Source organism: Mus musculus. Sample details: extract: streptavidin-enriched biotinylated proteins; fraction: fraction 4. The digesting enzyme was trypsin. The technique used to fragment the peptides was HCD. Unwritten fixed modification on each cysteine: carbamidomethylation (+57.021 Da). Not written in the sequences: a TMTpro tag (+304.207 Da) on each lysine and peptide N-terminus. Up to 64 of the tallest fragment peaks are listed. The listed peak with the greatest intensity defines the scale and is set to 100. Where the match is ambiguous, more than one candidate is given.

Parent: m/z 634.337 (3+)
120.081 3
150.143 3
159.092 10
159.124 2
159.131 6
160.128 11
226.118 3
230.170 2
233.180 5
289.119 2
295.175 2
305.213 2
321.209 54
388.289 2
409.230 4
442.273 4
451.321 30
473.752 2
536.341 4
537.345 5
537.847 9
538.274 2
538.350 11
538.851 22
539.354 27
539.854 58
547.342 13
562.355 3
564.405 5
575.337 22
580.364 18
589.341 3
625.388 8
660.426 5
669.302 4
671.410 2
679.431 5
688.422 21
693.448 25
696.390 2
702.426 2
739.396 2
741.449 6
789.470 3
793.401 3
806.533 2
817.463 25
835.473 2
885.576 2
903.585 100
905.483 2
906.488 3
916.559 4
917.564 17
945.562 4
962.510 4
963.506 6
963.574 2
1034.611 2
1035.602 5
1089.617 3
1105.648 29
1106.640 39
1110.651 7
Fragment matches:
y1 +K: 451.321
y2 +I: 564.405
y3 +D: 679.431
b1 +H: 442.273
b2 +F: 589.341
b2^2: 295.175
b3 +I: 702.426
b4^2 +D: 409.230
b5^2 +E: 473.752
b6^2 +E: 538.274
b8^2 +M[Oxidation]D: 669.302
Imm-F: 120.081
whole tag: 305.213
Peptide: HFIDEEM[Oxidation]DIK
Match probability: 90%
Calculated mass: 1899.9897 Da
Bond coverage: 9 of 9
Protein: Ubiquitin thioesterase OTUB2 (Otub2, Q9CQX0)
Order taken from the database: none